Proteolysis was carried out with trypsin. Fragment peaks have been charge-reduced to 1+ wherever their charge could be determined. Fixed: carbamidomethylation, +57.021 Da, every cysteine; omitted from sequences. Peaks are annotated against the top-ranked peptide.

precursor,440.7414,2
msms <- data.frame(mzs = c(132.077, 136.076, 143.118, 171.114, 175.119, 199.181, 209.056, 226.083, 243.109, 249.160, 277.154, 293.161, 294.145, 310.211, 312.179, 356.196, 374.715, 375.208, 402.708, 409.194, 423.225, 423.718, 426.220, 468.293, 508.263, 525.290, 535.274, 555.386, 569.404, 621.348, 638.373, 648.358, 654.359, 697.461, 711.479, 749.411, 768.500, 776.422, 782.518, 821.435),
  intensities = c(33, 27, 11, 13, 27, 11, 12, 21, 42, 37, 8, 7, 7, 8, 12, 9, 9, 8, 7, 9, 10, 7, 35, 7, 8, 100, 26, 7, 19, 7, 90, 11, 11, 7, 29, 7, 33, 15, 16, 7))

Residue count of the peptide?
The peptide is 7 residues long.

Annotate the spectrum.
y1 (175.119), y2 (312.179), y3 (426.220), y4 (525.290), y5 (638.373), b2 (243.109), b3 (356.196), y3-NH3 (409.194), y4-NH3 (508.263), y5-NH3 (621.348), y6-NH3 (749.411), y6-NH3++ (375.208), b2-NH3 (226.083)

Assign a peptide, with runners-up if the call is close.
NQIVNHR, almost certain

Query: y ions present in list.
y1, y2, y3, y4 and y5.

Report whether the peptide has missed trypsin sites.
None present.

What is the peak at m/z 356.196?
Peak at m/z 356.196, assigned b3: the first 3 residues (NQI), charge 1+.

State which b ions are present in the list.
b2 and b3.